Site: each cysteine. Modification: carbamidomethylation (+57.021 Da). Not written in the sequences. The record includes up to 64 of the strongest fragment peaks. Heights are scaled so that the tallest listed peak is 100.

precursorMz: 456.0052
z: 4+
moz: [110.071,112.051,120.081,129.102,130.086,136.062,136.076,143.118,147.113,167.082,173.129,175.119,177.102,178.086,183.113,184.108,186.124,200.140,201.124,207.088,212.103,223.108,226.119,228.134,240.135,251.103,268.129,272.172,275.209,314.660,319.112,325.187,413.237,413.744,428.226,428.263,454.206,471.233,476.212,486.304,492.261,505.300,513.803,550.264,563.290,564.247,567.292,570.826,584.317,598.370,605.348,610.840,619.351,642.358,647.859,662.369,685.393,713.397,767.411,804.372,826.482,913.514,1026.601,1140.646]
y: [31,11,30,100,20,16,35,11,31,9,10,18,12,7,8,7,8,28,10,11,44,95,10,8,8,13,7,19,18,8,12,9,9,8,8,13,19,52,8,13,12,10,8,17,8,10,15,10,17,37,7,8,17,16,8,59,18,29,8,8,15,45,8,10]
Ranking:
1) [+42.0106]-NKAN[+0.9840]IPNISIAHTEKK, probability 0.65
2) [+42.0106]-N[+0.9840]KANIPNISIAHTEKK, probability 0.20
3) another sequence or form, probability 0.15
Precursor neutral mass: 1819.992 Da
Ion assignments for the leading candidate:
y1	147.113
y2	275.209
y4	505.300
y5	642.358
y6	713.397
y7	826.482
y7++	413.744
y8	913.514
y9	1026.601
y9++	513.803
y10	1140.646
y10++	570.826
y11++	619.351
y11+++	413.237
y1-H2O	129.102
y1-NH3	130.086
y11-NH3++	610.840
b2-NH3	268.129
int IPN	325.187
H immonium	110.071

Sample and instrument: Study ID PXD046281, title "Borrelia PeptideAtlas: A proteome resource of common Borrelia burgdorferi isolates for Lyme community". Source species: Borreliella burgdorferi.